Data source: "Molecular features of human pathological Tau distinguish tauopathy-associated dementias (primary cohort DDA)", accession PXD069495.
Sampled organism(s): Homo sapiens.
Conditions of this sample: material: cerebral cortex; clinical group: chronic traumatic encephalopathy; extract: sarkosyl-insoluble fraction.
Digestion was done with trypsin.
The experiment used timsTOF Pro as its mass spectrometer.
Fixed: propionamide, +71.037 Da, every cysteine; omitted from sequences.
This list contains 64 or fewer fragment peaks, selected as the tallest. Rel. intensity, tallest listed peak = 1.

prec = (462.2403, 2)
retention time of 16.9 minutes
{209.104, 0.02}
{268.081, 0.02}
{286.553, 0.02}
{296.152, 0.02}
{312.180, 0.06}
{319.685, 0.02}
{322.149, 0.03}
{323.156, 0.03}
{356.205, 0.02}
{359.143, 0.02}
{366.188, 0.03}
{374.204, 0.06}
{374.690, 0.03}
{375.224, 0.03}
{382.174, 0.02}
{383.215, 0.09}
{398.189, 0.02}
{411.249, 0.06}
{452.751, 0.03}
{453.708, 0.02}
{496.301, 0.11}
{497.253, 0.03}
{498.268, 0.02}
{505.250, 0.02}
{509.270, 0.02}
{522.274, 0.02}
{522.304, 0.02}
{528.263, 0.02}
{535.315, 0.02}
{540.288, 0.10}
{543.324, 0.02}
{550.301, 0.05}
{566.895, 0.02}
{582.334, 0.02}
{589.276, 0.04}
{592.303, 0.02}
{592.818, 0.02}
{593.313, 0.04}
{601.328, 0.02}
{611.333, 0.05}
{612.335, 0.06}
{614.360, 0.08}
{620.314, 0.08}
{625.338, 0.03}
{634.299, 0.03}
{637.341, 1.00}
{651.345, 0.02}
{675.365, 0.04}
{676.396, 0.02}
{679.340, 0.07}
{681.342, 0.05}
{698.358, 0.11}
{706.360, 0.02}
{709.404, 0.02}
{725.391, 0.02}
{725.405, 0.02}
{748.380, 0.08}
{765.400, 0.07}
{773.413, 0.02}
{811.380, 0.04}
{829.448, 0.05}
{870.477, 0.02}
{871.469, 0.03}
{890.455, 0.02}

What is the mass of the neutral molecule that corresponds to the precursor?
922.466 Da. Working: subtract the proton mass 1.00728 from the m/z, then multiply by 2.

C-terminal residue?
R = arginine.

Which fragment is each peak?
312.180 y2 | 411.249 y3 | 540.288 y4 | 637.341 y5 | 765.400 y6 | 522.274 y4-18 | 620.314 y5-17 | 748.380 y6-17 | 374.690 y6-17^2

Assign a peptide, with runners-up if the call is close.
* SAQPEVHR, probability 99%

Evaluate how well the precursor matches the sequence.
The mass error is +4.3 ppm, as the calculated m/z is 462.2383.

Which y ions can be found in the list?
y2, y3, y4, y5 and y6.